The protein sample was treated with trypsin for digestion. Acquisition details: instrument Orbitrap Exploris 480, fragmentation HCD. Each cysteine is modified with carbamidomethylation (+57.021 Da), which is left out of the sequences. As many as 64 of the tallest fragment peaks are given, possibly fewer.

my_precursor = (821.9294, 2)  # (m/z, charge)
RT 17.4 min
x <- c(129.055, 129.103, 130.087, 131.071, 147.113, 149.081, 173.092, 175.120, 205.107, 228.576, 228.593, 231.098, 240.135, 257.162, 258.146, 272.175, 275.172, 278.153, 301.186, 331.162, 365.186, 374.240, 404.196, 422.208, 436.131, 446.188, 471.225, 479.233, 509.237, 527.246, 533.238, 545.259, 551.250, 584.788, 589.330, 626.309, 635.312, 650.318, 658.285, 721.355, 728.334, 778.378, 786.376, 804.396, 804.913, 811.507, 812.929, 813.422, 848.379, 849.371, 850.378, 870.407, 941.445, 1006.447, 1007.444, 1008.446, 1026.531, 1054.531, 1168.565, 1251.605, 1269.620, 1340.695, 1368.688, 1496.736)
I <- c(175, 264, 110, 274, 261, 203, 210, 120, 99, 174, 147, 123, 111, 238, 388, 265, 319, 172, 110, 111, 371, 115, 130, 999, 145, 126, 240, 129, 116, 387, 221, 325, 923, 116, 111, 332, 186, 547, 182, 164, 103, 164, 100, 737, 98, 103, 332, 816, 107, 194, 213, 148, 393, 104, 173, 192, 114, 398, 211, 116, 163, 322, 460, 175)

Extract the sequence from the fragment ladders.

The precursor sits at m/z 821.9294 with charge 2+, so the neutral mass is 1641.844 Da.

Stepping through the y ions from the C-terminus, beginning from water plus a proton (19.018):
y1 147.113: +128.095 = K
y2 275.172: +128.059 = Q
y3 374.240: +99.068 = V
y5 589.330: +215.090 = maybe N + T, or Q + S; order not shown
What is left from the last y ion to MH+: 1053.52 = a gap, not read here

Take a proton (1.007) as the start and read the b series from the N-terminus:
b 728.334: +727.327 = a gap, not read here
b 870.407: +142.073 = maybe A + A
b 941.445: +71.038 = A
b 1054.531: +113.086 = L/I
b 1168.565: +114.034 = N
b 1269.620: +101.055 = T
b 1368.688: +99.068 = V
b 1496.736: +128.048 = Q
Step from the last b ion to MH+ less water: 128.10 = K

That gives {727.327}{142.073}ALNTVQK; these steps do not settle the rest. L stands for leucine or isoleucine, which have the same mass.

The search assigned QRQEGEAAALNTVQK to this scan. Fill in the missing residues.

Gap 727.327 -> QRQEGE (727.325)
Gap 142.073 -> AA (142.074)
Calculated mass 1641.843 Da; observed 1641.844 Da.

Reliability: secure
Ion assignments: 813.422 [precursor-NH3++] | 1368.688 [b13+] | 1054.531 [b10+] | 941.445 [b9+] | 258.146 [y2-NH3+] | 812.929 [precursor-H2O++] | 626.309 [b12-H2O++] | 1340.695 [y13-H2O+] | 275.172 [y2+] | 129.103 [y1-H2O+] | 147.113 [y1+] | 471.225 [b9++] | 257.162 [y2-H2O+] | 1168.565 [b11+] | 635.312 [b12++] | 1496.736 [b14+] | 1269.620 [b12+] | 870.407 [b8+] | 584.788 [b11++] | 1251.605 [b12-H2O+] | 374.240 [y3+] | 1026.531 [a10+] | 589.330 [y5+] | 130.087 [y1-NH3+] | 728.334 [b6+]